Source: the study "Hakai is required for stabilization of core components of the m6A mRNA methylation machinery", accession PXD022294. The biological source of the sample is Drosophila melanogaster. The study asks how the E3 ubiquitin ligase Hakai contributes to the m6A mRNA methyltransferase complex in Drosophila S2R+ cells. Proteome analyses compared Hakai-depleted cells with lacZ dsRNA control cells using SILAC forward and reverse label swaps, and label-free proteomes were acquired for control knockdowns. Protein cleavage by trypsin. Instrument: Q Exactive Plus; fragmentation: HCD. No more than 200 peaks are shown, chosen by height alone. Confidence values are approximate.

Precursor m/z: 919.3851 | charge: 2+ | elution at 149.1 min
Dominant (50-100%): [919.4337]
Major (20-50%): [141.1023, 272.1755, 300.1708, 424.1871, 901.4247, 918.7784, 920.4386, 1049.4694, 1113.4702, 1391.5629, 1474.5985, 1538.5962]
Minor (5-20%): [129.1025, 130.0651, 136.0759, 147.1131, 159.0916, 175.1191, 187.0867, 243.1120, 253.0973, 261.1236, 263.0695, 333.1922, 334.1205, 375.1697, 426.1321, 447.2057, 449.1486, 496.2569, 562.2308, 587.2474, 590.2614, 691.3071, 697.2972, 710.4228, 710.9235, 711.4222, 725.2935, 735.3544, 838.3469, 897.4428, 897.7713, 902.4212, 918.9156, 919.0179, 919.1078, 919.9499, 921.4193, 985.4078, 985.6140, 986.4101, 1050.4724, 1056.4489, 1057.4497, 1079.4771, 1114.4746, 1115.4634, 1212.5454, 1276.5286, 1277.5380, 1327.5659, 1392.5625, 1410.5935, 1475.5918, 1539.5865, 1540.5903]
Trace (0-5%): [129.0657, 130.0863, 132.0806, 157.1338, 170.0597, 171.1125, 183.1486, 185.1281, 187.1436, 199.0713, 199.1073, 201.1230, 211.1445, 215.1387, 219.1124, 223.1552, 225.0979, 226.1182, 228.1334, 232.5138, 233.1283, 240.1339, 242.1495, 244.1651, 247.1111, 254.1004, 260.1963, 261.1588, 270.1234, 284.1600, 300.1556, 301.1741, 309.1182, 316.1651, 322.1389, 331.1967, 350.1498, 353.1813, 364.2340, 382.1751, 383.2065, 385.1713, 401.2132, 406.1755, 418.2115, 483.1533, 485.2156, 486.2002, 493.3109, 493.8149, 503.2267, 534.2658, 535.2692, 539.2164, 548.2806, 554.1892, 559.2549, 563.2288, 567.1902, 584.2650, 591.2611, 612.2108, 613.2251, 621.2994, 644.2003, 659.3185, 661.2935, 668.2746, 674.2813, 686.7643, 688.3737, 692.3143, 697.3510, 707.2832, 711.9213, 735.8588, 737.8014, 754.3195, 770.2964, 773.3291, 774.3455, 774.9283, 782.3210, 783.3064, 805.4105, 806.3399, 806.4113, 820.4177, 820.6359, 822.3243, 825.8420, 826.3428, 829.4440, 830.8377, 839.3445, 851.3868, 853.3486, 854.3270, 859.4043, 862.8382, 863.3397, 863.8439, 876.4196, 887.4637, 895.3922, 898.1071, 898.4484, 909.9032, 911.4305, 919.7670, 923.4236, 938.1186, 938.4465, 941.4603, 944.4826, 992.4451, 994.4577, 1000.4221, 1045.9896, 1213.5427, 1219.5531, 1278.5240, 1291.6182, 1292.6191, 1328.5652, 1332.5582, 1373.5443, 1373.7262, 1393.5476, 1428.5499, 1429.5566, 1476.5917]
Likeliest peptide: IWM[Oxidation]DYGAFM[Oxidation]TSQC[Nethylmaleimide]K (near certain, 99%)
PTMs: oxidation on M3, oxidation on M9 and N-ethylmaleimide on C13
Molecular formula: C81H116N18O25S3
Monoisotopic mass: 1836.7521 Da
Precursor error: +1.9 ppm
Matched intensity: 41%
Bonds covered: 13 of 13
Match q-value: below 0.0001
Protein match: Pre-mRNA-splicing factor syf1 homolog (fand, A1Z9G2)
Residues: 110-123
Taxon: Drosophila melanogaster
Measured neutral mass: 1836.756 Da
Fragment ions:
y1-H2O	129.1025
y1-NH3	130.0863
Imm-Y	136.0759
y1	147.1131
Imm-W	159.0916
a2	272.1755
b2	300.1708
b2 13C	301.1741
y2	375.1697
b3-CH4SO	383.2065
int(M[Oxidation]DY)	426.1321
b3	447.2057
int(WM[Oxidation]D)	449.1486
int(M[Oxidation]DYG)	483.1533
y3-H2O	485.2156
y3-NH3	486.2002
y3	503.2267
b4	562.2308
b4 13C	563.2288
y4	590.2614
y4 13C	591.2611
int(WM[Oxidation]DY)	612.2108
b5-CH4SO	661.2935
y5-NH3	674.2813
y5	691.3071
y5 13C	692.3143
a5	697.2972
b5-H2O	707.2832
b5	725.2935
a6	754.3195
y6-CH4SO	774.3455
b6	782.3210
y13-CH4SO++	830.8377
y6	838.3469
y6 13C	839.3445
b7	853.3486
y13-NH3++	854.3270
y13++	862.8382
y13++ 13C	863.3397
y13++ 13C2	863.8439
y7-CH4SO	921.4193
y7	985.4078
y7 13C	986.4101
y8-CH4SO	992.4451
b8	1000.4221
y9-CH4SO	1049.4694
y9-CH4SO 13C	1050.4724
y8	1056.4489
y8 13C	1057.4497
y9	1113.4702
y9 13C	1114.4746
y10	1276.5286
y10 13C	1277.5380
y11-CH4SO	1327.5659
y11-CH4SO 13C	1328.5652
y11-H2O	1373.5443
y11	1391.5629
y11 13C	1392.5625
y12-CH4SO	1474.5985
y12-CH4SO 13C	1475.5918
y12-CH4SO 13C2	1476.5917
y12	1538.5962
y12 13C	1539.5865
y12 13C2	1540.5903